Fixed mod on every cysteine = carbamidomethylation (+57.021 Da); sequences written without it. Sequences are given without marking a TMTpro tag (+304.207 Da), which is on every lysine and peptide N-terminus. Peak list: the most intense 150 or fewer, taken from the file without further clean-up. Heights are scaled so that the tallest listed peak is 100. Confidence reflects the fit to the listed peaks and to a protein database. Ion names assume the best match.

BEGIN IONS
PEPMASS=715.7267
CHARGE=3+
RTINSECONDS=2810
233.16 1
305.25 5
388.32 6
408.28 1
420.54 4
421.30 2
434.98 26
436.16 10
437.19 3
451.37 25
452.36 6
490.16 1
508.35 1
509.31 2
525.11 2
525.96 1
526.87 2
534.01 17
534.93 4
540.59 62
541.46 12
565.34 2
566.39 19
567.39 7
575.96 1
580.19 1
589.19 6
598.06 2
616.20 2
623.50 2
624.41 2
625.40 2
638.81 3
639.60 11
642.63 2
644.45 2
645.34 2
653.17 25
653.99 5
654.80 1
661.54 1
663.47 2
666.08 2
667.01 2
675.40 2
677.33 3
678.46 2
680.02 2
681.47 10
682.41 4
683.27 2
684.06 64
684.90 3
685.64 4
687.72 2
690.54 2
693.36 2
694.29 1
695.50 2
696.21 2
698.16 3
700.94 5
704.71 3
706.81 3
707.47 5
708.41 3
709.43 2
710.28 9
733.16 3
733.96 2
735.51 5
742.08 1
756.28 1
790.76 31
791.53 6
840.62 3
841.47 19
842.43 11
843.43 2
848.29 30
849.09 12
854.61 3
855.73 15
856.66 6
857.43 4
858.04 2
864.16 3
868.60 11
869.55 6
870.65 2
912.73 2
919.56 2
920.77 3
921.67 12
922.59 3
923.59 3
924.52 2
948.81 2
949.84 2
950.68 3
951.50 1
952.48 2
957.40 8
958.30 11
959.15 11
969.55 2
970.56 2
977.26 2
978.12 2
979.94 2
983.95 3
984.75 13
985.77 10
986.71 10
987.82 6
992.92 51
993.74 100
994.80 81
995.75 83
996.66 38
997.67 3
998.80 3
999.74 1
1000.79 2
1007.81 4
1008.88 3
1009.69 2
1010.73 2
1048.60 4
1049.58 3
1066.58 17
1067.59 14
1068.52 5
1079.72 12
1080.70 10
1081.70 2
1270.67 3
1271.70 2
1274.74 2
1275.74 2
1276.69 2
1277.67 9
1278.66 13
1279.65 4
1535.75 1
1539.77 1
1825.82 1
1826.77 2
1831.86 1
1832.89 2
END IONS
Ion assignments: 434.98 = b2(2+), 451.37 = y1, 452.36 = y1 M+1, 534.01 = y6(2+), 540.59 = b4(2+), 566.39 = y2, 567.39 = y2 M+1, 639.60 = y8(2+), 653.17 = b6(2+), 663.47 = y3-H2O, 681.47 = y3, 682.41 = y3 M+1, 733.16 = b7(2+), 790.76 = b8(2+), 840.62 = a2, 841.47 = y4, 842.43 = y4 M+1, 848.29 = b9(2+), 855.73 = y9(2+), 868.60 = b2, 869.55 = b2 M+1, 969.55 = y5, 1048.60 = y6-H2O, 1066.58 = y6, 1067.59 = y6 M+1, 1079.72 = b4, 1277.67 = y8
Top hit: MKPNPQCDDK
Estimated probability: 99%
Mods: only the fixed ones; Formula: C73[13C]21H156N18[15N]6O27S2; Calculated mass: 2144.1540 Da; Precursor mass error: +2.0 ppm; Intensity explained: 33%; Cleavages seen: 8 of 9; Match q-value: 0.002; Peptide ends: one end was not made by the enzyme; Residues whose order the peaks leave open: P3-N4

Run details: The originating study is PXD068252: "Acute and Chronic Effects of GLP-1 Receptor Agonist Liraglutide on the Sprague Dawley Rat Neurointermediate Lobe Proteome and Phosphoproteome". The sample was taken from Rattus norvegicus. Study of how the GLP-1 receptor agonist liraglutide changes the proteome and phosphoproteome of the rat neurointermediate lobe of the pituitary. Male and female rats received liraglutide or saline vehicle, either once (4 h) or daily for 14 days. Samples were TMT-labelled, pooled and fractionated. Experimental condition: material: neurointermediate lobe of pituitary; strain: Sprague Dawley; fraction: 10. The digesting enzyme was trypsin. Note that the data were acquired on Orbitrap Fusion Lumos with CID fragmentation. Expect fragment mass errors of up to 0.5 m/z.